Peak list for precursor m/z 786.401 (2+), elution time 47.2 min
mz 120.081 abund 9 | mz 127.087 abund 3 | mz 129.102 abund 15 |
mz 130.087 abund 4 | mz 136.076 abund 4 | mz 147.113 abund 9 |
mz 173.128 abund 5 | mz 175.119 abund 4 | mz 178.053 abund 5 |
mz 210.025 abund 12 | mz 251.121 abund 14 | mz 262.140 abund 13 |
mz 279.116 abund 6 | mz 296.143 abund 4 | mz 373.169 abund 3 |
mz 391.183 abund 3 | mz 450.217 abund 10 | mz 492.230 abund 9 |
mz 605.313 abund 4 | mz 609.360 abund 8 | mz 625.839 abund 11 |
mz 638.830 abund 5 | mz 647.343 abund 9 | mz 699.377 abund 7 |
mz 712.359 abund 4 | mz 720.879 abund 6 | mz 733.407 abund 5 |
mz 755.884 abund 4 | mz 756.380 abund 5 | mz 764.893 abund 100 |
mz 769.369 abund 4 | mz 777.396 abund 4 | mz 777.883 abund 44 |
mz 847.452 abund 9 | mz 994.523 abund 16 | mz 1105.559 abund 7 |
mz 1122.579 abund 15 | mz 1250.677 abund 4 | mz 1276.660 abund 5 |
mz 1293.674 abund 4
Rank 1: MFK[Carbamyl]QFNKLTEDK
Confidence in the match: probable, 90%
Close rivals: none
Molecular formula: C70H110N18O21S
Monoisotopic mass: 1570.7814 Da
Explained intensity: 56%
Cleavages seen: 11 of 11
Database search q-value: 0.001
From protein: Transcription intermediary factor 1-beta (TRIM28, Q13263)
Location: 768-779
Protein's organism: Homo sapiens
Neutral mass: 1570.787 Da
Peak identities: 120.081 [imm F]; 129.102 [y1-H2O]; 130.087 [y1-NH3]; 147.113 [y1]; 251.121 [a2]; 262.140 [y2]; 279.116 [b2]; 373.169 [y3-H2O]; 391.183 [y3]; 450.217 [b3]; 492.230 [y4]; 605.313 [y5]; 638.830 [y10-NH3++]; 647.343 [y10++]; 712.359 [y11-NH3++]; 720.879 [y11++]; 733.407 [y6]; 777.396 [p-H2O++]; 777.883 [p-NH3++]; 847.452 [y7]; 994.523 [y8]; 1105.559 [y9-NH3]; 1122.579 [y9]; 1276.660 [y10-NH3]; 1293.674 [y10]

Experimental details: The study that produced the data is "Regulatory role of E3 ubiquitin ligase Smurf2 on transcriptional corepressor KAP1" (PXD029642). Organism of origin: Homo sapiens. Experimental condition: strain: HEK293T; material: cells; genotype: FLAG-KAP1 overexpression. Enzymatic digestion was performed using trypsin. Spectra were recorded on Q Exactive using HCD fragmentation.